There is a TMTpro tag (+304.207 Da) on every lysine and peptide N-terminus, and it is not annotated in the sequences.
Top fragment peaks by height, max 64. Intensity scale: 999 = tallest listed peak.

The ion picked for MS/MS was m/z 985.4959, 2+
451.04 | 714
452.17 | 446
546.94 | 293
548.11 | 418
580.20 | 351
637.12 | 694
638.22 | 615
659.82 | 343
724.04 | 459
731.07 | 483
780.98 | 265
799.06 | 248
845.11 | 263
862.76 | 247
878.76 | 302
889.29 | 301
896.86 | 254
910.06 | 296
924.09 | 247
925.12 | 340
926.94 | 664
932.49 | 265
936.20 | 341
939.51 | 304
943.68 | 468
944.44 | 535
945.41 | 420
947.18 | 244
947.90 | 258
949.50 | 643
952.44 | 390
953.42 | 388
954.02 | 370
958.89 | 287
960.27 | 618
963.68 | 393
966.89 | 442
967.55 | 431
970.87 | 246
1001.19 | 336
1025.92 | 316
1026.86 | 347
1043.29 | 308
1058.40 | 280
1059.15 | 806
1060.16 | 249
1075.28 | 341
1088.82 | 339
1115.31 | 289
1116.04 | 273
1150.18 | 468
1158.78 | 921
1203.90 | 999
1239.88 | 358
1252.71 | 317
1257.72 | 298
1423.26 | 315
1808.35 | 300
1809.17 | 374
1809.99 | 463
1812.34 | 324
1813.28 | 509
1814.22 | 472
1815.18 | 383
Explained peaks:
y3: 451.04
y4: 580.20
y6: 926.94
y11: 1423.26
b2: 546.94
b4: 731.07
b5: 845.11
b6: 944.44
b7: 1043.29
y5-NH3: 780.98
y6-NH3: 910.06
Proposed peptides: {"NQLANVVEW(+31.99)EEFR": "85%", "other": "15%"}
PTMs: dioxidation on W9; Elemental formula: C81[13C]7H133N21[15N]2O28; Mass error: -4.7 ppm; Backbone bonds with an ion: 7 of 12; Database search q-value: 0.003; Measured neutral mass: 1968.977 Da; Residues whose order the peaks leave open: N1-Q2, L3-A4, E8-W9, E11-R13

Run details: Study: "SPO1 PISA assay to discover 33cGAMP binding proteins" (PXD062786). Taxonomy: Bacillus phage SPO1. Proteins were subjected to digestion with trypsin. Fragmentation was carried out by CID, with Orbitrap Eclipse as the instrument. Fragments were measured at unit resolution, so match them within 0.5 m/z.